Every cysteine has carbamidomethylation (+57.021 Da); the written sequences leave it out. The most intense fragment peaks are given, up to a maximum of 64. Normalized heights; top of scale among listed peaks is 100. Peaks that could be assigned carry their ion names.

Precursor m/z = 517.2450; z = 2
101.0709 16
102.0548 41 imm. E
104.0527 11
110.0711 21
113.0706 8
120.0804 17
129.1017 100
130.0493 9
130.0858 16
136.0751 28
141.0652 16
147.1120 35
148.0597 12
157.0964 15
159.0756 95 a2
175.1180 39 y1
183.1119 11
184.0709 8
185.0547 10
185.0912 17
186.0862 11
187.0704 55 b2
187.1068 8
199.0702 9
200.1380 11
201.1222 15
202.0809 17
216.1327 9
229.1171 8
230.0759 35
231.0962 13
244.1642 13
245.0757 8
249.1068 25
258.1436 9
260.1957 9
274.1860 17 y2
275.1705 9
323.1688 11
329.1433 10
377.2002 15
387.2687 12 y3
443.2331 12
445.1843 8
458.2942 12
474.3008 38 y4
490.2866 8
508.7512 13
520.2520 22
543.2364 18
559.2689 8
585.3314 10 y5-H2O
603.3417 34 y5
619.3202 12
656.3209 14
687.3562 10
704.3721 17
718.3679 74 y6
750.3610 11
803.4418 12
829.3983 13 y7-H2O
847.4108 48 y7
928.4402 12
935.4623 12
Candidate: DAEDESLVR (prob. 99%)
Modifications: none
Theoretical neutral mass: 1032.4724 Da
Precursor error: +3.0 ppm
Protein match: Rho GDP-dissociation inhibitor 3 (LOC116295375, A0A6P8HUR1)
Position in protein: 38-46
Termini: one end was not made by the enzyme

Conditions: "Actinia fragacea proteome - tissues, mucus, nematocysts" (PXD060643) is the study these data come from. This sample is of Actinia fragacea origin. The protease used was trypsin. For these measurements the instrument was Q Exactive HF.